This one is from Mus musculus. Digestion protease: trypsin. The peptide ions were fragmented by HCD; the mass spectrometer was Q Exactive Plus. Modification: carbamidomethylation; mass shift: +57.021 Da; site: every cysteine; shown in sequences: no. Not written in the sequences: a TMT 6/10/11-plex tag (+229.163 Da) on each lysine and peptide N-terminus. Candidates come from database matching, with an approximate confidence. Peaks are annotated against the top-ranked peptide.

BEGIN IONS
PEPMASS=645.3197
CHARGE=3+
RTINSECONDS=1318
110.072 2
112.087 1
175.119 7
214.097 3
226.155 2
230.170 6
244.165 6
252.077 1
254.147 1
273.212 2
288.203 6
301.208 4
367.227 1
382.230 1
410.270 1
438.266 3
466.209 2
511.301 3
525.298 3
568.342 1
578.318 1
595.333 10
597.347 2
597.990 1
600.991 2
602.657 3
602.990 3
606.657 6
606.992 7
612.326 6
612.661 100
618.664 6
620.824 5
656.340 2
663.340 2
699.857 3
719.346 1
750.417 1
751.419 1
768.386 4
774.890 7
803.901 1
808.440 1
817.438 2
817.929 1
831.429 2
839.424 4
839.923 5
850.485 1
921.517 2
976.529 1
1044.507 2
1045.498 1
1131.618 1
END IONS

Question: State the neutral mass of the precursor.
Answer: Neutral mass = 3 × (m/z − 1.00728) = 1932.937 Da.

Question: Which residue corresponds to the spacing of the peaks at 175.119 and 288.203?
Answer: gap=113.084; residue=leucine or isoleucine (L/I); residue mass=113.084

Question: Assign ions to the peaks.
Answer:
ion	m/z
y1	175.119
y2	288.203
b1	301.208
b2	438.266
b3	525.298
b12^2+	663.340
y5-H3PO4	511.301
y13-H3PO4^2+	620.824
y14-H3PO4^2+	656.340
y15-H3PO4^2+	699.857
y16-H3PO4^2+	768.386
b3-H2O^2+	254.147
b15-H3PO4^2+	774.890
b16-H3PO4^2+	831.429
a1	273.212
a2	410.270
prec-H3PO4^3+	612.661
imm. H	110.072
imm. R-NH3	112.087
tag ion	230.170

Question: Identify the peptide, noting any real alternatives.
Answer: AHSAPGSGTSSRPGS(ph)IR
Assignment confidence: 0.90

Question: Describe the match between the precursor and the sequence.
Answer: The deviation from the calculated m/z of 645.3196 is +0.1 ppm.